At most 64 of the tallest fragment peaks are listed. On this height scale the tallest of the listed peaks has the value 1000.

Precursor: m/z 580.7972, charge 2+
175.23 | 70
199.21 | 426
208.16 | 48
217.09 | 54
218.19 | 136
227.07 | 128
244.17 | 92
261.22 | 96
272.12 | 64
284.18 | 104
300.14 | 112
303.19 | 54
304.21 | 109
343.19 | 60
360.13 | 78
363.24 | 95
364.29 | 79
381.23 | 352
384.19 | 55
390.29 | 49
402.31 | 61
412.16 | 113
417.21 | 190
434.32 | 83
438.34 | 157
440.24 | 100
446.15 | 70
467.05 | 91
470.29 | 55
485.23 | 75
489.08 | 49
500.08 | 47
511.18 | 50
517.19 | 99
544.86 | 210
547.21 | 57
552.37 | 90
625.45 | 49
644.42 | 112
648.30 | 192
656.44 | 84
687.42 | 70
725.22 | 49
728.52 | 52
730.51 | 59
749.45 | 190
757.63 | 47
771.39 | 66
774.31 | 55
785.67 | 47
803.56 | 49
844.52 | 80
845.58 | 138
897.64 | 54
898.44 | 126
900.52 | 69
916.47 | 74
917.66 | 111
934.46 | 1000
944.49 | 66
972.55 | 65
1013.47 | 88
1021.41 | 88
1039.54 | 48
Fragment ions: {"a2": 199.21, "b2": 227.07, "y2-NH3": 244.17, "y2": 261.22, "b3": 284.18, "a4": 384.19, "y3": 390.29, "b4": 412.16, "y5": 648.30, "b6": 656.44, "y6": 749.45, "b7": 771.39, "b8": 900.52, "y8-H2O": 916.47, "y8": 934.46}
Likeliest peptide: IIGQTE(+14.02)DENK
How sure: leaning, 80%
Could also be: IIGQTED(+14.02)ENK (doubtful, 5%)
Too few site-determining ions to place the modification firmly.
Observed mass: 1159.580 Da

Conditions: Sample source (organism): Leishmania donovani. Sample details: strain: HU3; material: promastigote cells; time: mid-logarithmic growth phase; medium: RPMI with 10% fetal bovine serum and hemin. Protein cleavage by trypsin. Tandem mass spectra were obtained on LTQ Orbitrap Velos. Fragment masses are of low resolution, good to about 0.5 m/z.